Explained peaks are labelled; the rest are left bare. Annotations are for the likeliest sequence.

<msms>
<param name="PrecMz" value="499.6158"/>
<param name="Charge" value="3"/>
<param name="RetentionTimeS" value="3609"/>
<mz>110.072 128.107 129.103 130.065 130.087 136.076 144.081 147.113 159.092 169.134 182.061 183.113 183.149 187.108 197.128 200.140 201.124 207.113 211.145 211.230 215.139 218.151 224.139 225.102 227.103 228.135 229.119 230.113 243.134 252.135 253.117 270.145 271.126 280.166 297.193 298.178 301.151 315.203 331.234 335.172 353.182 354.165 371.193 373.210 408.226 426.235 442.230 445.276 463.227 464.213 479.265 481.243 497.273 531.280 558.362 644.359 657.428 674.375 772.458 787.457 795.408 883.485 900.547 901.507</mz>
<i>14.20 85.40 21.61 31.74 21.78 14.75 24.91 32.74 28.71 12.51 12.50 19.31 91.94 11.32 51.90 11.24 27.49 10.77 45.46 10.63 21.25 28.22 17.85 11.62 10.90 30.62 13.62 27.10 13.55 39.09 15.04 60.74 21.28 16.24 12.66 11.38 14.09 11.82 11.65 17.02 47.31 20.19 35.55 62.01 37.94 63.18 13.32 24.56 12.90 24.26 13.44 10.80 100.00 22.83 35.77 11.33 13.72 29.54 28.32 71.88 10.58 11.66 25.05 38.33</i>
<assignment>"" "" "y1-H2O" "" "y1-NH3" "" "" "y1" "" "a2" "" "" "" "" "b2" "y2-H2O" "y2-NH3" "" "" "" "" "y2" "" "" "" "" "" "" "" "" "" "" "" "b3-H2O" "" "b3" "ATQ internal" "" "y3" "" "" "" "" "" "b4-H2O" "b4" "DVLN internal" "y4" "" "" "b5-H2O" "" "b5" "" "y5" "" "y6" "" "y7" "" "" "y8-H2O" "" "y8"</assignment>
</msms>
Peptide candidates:
  [+26.0157]-VATQAVEDVLNIAK	probable
Mods: an acetaldehyde adduct on the N-terminus
Monoisotopic mass: 1495.8246 Da
Precursor error: +0.6 ppm
Cleavages seen: 12 of 13
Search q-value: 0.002
Protein match: NAD kinase 2, mitochondrial (NADK2, Q4G0N4)
Protein positions: 326-339
Protein's organism: Homo sapiens

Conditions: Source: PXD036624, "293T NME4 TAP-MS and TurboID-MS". In terms of species, the sample is from Homo sapiens. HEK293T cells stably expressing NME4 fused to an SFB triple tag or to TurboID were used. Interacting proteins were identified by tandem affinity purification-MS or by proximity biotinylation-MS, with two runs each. Proteolysis was carried out with trypsin. MS instrument: Q Exactive HF | fragmentation: HCD.